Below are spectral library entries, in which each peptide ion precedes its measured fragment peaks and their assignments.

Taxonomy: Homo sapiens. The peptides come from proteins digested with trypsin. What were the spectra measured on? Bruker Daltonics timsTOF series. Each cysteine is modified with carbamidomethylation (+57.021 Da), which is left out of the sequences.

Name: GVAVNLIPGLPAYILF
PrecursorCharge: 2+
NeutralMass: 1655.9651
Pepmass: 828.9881
productMz: [279.167, 285.154, 304.162, 327.200, 332.153, 341.214, 342.173, 398.239, 399.236, 417.248, 438.234, 440.287, 445.244, 455.256, 497.305, 511.321, 526.334, 537.301, 552.338, 554.326, 558.329, 568.341, 571.321, 599.311, 622.391, 633.362, 639.413, 649.396, 650.386, 667.411, 712.397, 723.401, 797.491, 821.481, 825.484, 934.571, 990.561, 1102.652, 1265.723, 1266.711]
relInt: [265, 85, 71, 140, 89, 73, 72, 257, 71, 107, 90, 77, 204, 131, 123, 173, 175, 151, 140, 536, 169, 300, 165, 387, 158, 155, 255, 74, 550, 861, 468, 250, 107, 117, 464, 316, 999, 95, 117, 64]
ion: ["y2", "int AVN", null, "b4", null, "int NLI", null, "int AVNL", null, null, null, "int VNLI", "int LPAY", null, null, null, "a6", "b6-NH3", null, "b6", "int PAYIL", null, null, "int PGLPAY", null, null, "a7", "b7-H2O", "b7-NH3", "b7", null, "y6", null, "b9", null, "b10", "y9", "b12", "b13", null]
Reliability: 98%

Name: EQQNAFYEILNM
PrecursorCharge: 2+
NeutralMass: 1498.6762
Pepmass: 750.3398
productMz: [207.113, 228.136, 266.148, 377.184, 384.137, 410.145, 419.220, 440.176, 454.234, 491.267, 497.703, 505.309, 505.712, 530.737, 553.237, 554.233, 562.250, 566.349, 571.241, 603.849, 637.900, 700.304, 718.307, 741.407, 816.423, 818.335, 824.921, 863.359, 868.399, 881.357, 881.375, 885.548, 902.540, 982.437, 992.405, 1010.406, 1010.434, 1012.420, 1116.554, 1236.590]
relInt: [324, 387, 296, 267, 222, 194, 212, 523, 217, 230, 463, 429, 345, 225, 999, 243, 222, 199, 492, 254, 230, 293, 371, 201, 194, 220, 298, 301, 246, 222, 398, 254, 204, 196, 199, 829, 468, 196, 207, 196]
ion: [null, null, null, "y3", null, null, null, null, null, null, null, null, null, null, "b5-H2O", null, null, null, "b5", null, null, "b6-H2O", "b6", null, null, null, null, "b7-H2O", null, null, "b7", null, null, null, "b8-H2O", null, "b8", null, null, "b10"]
Reliability: 99%